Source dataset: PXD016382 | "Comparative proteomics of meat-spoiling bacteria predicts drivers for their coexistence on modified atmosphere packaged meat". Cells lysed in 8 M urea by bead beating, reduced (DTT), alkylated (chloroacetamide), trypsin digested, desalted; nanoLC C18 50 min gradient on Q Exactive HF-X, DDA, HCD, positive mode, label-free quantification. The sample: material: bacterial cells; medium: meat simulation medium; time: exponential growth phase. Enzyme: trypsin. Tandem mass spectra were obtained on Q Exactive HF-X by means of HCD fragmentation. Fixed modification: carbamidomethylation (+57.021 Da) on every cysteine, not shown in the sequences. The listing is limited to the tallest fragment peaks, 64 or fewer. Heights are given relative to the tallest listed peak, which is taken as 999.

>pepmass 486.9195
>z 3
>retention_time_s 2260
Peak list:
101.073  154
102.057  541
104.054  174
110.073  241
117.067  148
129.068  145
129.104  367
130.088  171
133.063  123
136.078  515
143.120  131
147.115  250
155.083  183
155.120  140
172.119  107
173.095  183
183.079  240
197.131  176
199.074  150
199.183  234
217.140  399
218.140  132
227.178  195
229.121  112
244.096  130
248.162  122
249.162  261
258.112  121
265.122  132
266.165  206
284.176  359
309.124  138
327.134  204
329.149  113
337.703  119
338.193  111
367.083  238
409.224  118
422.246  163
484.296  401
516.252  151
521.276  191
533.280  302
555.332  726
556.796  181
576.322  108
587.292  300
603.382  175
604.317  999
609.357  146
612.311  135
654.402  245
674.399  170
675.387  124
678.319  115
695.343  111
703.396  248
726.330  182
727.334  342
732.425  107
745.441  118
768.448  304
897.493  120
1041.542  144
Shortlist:
1. ELMSHVSANIETK (confidence 0.90)
Modified residues: none
Calculated monoisotopic mass: 1457.7184 Da
Error: +12.5 ppm
Matched intensity: 12%
Bond coverage: 3 of 12
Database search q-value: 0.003
Source protein: PBP1A family penicillin-binding protein (RAK27_17680, A0AAW9JUG9)
Observed mass: 1457.737 Da
Residues whose order the peaks leave open: E1-S7, A8-E11
Ion assignments: 102.06 a1, 147.12 y1, 110.07 H immonium, 104.05 M immonium, 130.09 y1-NH3, 248.16 y2, 338.19 y6++